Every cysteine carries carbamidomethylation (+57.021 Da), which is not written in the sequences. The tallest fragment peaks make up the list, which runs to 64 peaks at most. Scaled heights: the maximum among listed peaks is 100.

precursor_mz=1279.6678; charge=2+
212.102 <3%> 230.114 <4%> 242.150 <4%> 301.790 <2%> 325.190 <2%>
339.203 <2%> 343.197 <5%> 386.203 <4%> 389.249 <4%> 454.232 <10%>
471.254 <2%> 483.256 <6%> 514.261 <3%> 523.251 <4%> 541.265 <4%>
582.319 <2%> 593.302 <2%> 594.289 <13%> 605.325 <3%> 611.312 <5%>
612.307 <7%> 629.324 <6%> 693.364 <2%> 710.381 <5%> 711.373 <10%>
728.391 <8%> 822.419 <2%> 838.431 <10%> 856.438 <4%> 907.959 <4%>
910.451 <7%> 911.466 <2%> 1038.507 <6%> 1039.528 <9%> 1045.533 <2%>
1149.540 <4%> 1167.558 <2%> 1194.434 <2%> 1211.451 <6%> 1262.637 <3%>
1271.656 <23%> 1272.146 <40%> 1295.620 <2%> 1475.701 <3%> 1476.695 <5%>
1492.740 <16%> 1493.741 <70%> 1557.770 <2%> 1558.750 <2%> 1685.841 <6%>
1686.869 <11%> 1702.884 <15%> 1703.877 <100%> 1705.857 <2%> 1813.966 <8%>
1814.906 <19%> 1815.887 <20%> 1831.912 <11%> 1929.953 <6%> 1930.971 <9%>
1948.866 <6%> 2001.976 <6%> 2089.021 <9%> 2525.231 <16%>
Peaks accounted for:
y3 389.249
y5 605.325
y8 910.451
y10 1038.507
y14 1492.740
y16 1702.884
b2 230.114
b3 343.197
b4 471.254
b6 629.324
b7 728.391
b8 856.438
b17 1705.857
y11-17 1149.540
y14-17 1475.701
y16-17 1685.841
b2-18 212.102
b3-18 325.190
b4-17 454.232
b5-17 541.265
b6-18 611.312
b6-17 612.307
b7-18 710.381
b7-17 711.373
b8-18 838.431
internal QPL 339.203
internal QSAV 386.203
Proposed sequence: QTIQSAVQPLPTQQGAGTFSENKK (0.99)
Chemical formula: C110H180N32O38
Monoisotopic mass: 2557.3136 Da
Share of listed intensity explained: 26%
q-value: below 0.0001
Organism: Sordaria macrospora

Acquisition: The sample was taken from Sordaria macrospora. Sample details: strain: R19027 (wild type); genotype: wild type; genome: PRJNA391581; material: mycelium; time: 7 days; medium: BMM liquid medium; method: trypsin digestion, pH 8. The sample was digested using trypsin.